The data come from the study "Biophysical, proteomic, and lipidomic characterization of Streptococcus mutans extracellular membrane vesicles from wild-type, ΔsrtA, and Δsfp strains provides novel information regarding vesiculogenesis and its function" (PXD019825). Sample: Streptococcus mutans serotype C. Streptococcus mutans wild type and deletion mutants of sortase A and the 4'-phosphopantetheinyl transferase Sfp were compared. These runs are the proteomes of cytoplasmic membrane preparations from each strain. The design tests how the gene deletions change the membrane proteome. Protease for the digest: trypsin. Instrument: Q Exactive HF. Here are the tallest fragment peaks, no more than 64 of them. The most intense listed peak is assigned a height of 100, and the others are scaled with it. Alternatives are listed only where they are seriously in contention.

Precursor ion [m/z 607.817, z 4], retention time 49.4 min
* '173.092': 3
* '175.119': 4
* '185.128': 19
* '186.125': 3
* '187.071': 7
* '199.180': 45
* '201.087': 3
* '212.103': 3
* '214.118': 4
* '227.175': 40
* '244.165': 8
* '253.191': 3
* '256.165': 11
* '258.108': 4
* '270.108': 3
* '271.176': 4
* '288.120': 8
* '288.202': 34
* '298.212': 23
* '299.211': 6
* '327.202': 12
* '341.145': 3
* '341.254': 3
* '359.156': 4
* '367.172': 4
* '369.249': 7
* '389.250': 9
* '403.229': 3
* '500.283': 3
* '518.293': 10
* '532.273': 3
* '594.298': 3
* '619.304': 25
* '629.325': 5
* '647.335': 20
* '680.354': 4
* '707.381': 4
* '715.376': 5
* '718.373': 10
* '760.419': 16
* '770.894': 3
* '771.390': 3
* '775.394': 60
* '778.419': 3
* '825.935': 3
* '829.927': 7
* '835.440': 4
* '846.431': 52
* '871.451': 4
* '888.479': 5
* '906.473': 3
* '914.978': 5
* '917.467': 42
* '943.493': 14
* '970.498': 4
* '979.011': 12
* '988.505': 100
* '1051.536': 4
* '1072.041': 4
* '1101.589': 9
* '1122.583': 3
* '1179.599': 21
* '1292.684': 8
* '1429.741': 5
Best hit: IATGEAGGITQHIGAYQIEEGGKK
Est. probability: 99%
Mods: none; Theoretical neutral mass: 2427.2394 Da; Share of listed intensity explained: 28%; Backbone bonds with an ion: 17 of 23; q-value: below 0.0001; Protein: Translation initiation factor IF-2 (infB, Q8DVP9); Location: 445-468; Measured neutral mass: 2427.239 Da
Annotation: 389.250 y4; 518.293 y5; 647.335 y6; 760.419 y7; 888.479 y8; 1051.536 y9; 1122.583 y10; 1179.599 y11; 1292.684 y12; 1429.741 y13; 715.376 y13 2+; 829.927 y15 2+; 914.978 y17 2+; 943.493 y18 2+; 629.325 y18 3+; 979.011 y19 2+; 1072.041 y21 2+; 185.128 b2; 871.451 b10; 770.894 b16 2+; 500.283 y5-H2O; 906.473 y17-NH3 2+; 970.498 y19-NH3 2+; 680.354 b15-H2O 2+; 258.108 int(GEA); 270.108 int(TGE-H2O); 288.120 int(TGE); 359.156 int(ATGE); 367.172 int(TQH); 771.390 b16 2+ isotope
Looks chimeric with: ILAAAGVSEDIR, charge 2, m/z 607.84; its peaks: 175.119 y1; 227.175 b2; 288.202 y2; 298.212 b3; 369.249 b4; 403.229 y3; 532.273 y4; 619.304 y5; 718.373 y6; 775.394 y7; 846.431 y8; 917.467 y9; 988.505 y10; 1101.589 y11